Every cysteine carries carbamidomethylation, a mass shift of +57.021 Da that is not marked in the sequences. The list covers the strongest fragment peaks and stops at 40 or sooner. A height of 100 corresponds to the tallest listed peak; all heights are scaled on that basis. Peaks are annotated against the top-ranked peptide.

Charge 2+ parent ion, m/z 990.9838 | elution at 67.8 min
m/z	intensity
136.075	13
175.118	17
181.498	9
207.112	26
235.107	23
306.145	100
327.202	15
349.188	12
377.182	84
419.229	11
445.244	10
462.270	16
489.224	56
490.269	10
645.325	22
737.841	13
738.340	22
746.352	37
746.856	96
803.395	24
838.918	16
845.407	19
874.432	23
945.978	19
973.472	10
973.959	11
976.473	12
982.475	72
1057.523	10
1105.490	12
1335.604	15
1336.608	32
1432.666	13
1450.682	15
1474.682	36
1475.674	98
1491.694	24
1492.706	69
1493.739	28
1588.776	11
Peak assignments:
| m/z | ion |
|---|---|
| 136.075 | Y immonium |
| 175.118 | y1 |
| 207.112 | a2 |
| 235.107 | b2 |
| 306.145 | b3 |
| 349.188 | a4 |
| 377.182 | b4 |
| 419.229 | internal YAAL |
| 462.270 | a5 |
| 489.224 | y4 |
| 490.269 | b5 |
| 645.325 | y5 |
| 737.841 | y13-NH3^2 |
| 738.340 | y13-NH3^2 isotope |
| 746.352 | y13^2 |
| 845.407 | y7 |
| 982.475 | prec-NH3^2 |
| 1474.682 | y13-NH3 |
| 1491.694 | y13 |
Best hit: AYAALPSSVFEAERPGCR (very likely)
Monoisotopic mass: 1979.9523 Da
Bond coverage: 8 of 17
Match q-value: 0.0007
Protein's organism: Pisum sativum
Neutral mass: 1979.953 Da
Residues whose order the peaks leave open: A1-Y2, P6-E11, A12-E13, P15-C17

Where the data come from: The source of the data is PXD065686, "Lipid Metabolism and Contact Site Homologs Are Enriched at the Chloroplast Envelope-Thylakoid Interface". Source organism: Lathyrus oleraceus. The study asks how lipids move from the chloroplast envelope to the thylakoid membrane, testing for direct membrane contacts. Pea chloroplast membranes were split into inner envelope and thylakoid fractions and then separated on continuous sucrose gradients. Serial gradient fractions were profiled by proteomics to find proteins enriched in an intermediate-density membrane population. Recorded for this sample: material: chloroplast membrane fraction; extract: sucrose gradient membrane fraction, in-gel tryptic digest. Protein cleavage by trypsin. The instrument in this experiment was Orbitrap Eclipse.